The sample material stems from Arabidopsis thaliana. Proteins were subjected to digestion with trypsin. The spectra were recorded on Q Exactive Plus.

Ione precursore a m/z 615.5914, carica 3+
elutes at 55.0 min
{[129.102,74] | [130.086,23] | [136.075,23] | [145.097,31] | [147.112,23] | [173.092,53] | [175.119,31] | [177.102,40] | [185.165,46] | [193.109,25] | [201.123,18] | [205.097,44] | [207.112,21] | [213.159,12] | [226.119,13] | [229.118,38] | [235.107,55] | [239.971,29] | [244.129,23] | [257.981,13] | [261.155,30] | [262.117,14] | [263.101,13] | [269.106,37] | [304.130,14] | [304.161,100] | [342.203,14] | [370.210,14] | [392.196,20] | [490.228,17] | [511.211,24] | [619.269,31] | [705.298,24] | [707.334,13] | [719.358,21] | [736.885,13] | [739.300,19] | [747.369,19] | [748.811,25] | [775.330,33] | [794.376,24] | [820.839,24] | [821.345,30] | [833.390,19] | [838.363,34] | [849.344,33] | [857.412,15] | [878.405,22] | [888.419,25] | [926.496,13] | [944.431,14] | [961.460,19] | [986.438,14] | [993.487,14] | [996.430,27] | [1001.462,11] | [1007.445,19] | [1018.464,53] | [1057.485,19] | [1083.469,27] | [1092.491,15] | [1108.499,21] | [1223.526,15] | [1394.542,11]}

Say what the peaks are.
175.119 y1 +R; 304.161 y2 +E; 490.228 y4 +AD; 619.269 y5 +E; 747.369 y6 +K; 878.405 y7 +M; 1007.445 y8 +E; 1108.499 y9 +T; 1223.526 y10 +D; 705.298 y12^2 +GE; 748.811 y13^2 +S; 820.839 y15^2 +GS; 849.344 y16^2 +G; 205.097 b2 +FG; 262.117 b3 +G; 177.102 a2; 821.345 y15^2 M+1

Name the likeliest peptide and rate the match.
FGGSSGEDTEMKEADER 99%
Probable co-eluting peptide: HMQNPMVMNK/2 at m/z 615.28, with 147.112 y1; 261.155 y2; 269.106 b2; 392.196 y3; 511.211 b4; 719.358 y6; 739.300 b6; 961.460 y8